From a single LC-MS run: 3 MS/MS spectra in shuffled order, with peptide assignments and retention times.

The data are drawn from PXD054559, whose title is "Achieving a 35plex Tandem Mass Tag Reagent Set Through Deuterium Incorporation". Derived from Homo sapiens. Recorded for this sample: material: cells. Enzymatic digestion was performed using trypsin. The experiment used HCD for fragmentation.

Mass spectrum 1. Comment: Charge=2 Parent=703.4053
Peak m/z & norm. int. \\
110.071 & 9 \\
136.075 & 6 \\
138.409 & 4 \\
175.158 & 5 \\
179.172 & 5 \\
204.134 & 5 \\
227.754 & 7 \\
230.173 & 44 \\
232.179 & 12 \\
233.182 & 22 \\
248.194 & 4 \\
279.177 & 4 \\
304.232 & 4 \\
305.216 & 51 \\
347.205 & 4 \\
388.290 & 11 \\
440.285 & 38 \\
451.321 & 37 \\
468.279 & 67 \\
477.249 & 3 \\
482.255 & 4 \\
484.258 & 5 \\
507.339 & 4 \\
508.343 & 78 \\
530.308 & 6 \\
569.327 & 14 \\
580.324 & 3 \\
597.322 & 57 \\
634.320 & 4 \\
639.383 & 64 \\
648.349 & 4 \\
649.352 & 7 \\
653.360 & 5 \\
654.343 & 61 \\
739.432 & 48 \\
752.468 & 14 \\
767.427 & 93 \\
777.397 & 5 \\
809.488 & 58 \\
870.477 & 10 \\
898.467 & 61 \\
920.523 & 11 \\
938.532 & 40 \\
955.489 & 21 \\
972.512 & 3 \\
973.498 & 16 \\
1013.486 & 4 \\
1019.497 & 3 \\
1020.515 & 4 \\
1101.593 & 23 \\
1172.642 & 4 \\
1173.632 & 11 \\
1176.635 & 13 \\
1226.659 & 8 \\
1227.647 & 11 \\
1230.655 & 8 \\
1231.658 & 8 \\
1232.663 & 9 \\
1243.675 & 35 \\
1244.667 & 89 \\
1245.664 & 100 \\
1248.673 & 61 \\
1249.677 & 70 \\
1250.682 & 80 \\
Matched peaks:
451.32: y1 +K[TMTpro]
508.34: y2 +G
639.38: y3 +M
752.47: y4 +L
809.49: y5 +G
938.53: y6 +E
468.28: b1 +[TMTpro]-Y
597.32: b2 +E
654.34: b3 +G
767.43: b4 +L
898.47: b5 +M
955.49: b6 +G
920.52: y6-H2O
440.29: a1
569.33: a2
739.43: a4
870.48: a5
136.08: immonium Y
305.22: intact tag
Candidate: [TMTpro]-YEGLMGK[TMTpro] (0.99)
RT (min): 44.4

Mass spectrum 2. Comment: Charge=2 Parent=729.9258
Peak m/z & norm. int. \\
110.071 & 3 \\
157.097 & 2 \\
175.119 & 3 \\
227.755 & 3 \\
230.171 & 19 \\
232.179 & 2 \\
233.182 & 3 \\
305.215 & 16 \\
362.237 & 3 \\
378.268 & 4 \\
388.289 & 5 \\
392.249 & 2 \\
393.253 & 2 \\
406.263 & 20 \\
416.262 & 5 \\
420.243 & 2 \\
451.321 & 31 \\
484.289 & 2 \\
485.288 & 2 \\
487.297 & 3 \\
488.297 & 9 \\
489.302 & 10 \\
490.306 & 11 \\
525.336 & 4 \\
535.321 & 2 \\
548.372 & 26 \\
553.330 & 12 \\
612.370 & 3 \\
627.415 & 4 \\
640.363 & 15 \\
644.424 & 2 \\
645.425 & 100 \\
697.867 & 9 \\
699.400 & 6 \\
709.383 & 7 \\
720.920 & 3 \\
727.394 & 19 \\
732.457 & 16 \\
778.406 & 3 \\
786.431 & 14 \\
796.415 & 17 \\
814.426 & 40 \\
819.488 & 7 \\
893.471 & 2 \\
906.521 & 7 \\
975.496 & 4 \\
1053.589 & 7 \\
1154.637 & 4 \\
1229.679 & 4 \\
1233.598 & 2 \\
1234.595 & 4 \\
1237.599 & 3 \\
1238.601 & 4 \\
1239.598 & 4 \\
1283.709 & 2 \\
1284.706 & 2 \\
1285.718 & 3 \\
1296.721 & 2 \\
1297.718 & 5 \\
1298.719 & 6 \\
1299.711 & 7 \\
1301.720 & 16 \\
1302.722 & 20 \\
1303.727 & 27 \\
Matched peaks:
451.32: y1 +K[TMTpro]
548.37: y2 +P
645.43: y3 +P
732.46: y4 +S
819.49: y5 +S
906.52: y6 +S
1053.59: y7 +F
406.26: b1 +[TMTpro]-T
553.33: b2 +F
640.36: b3 +S
727.39: b4 +S
814.43: b5 +S
627.42: y3-H2O
535.32: b2-H2O
709.38: b4-H2O
796.42: b5-H2O
893.47: b6-H2O
378.27: a1
525.34: a2
612.37: a3
699.40: a4
786.43: a5
720.92: parent-H2O²⁺
305.22: intact tag
Candidate: [TMTpro]-TFSSSPPK[TMTpro] (0.99)
RT (min): 26.5

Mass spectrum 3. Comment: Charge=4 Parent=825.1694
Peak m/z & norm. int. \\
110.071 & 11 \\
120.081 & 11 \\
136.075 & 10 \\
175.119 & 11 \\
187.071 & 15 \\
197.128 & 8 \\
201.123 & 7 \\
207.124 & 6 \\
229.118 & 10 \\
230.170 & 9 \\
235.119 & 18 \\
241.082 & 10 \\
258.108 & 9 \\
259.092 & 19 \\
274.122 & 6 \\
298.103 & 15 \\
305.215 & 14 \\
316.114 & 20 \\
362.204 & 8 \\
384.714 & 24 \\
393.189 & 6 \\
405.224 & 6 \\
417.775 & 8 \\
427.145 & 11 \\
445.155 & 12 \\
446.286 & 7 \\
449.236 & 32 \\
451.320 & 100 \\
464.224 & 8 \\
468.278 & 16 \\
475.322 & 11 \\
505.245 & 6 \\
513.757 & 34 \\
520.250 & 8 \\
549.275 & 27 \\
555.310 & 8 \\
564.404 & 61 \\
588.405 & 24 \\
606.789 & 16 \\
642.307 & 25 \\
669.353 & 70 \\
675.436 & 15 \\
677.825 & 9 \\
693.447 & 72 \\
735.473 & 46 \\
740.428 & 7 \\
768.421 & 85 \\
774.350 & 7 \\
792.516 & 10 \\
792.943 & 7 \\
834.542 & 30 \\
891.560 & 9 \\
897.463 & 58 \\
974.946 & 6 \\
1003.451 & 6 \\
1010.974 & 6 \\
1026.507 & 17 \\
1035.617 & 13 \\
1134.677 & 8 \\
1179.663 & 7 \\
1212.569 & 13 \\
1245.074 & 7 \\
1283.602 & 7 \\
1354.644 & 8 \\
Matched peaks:
451.32: y1 +K[TMTpro]
564.40: y2 +L
693.45: y3 +E
792.52: y4 +V
1179.66: y8
468.28: b1 +[TMTpro]-Y
555.31: b2 +S
669.35: b3 +N
768.42: b4 +V
897.46: b5 +E
1026.51: b6 +E
1212.57: b8 +AD
1283.60: b9 +A
1354.64: b10 +A
675.44: y3-H2O
1245.07: b22-NH3²⁺
740.43: a4
187.07: int AD
201.12: int TV
207.12: int PH-CO
229.12: int VE
235.12: int PH
241.08: int EE-H2O
258.11: int ADA
259.09: int EE
274.12: int AAM
298.10: int EAD-H2O
316.11: int EAD
393.19: int ASPH
405.22: int PHAV
445.16: int EEAD
520.25: int PHAVD
110.07: immonium H
136.08: immonium Y
305.22: intact tag
Candidate: [TMTpro]-YSNVEEADAAMAASPHAVDGNTVELK[TMTpro] (0.99)
RT (min): 59.3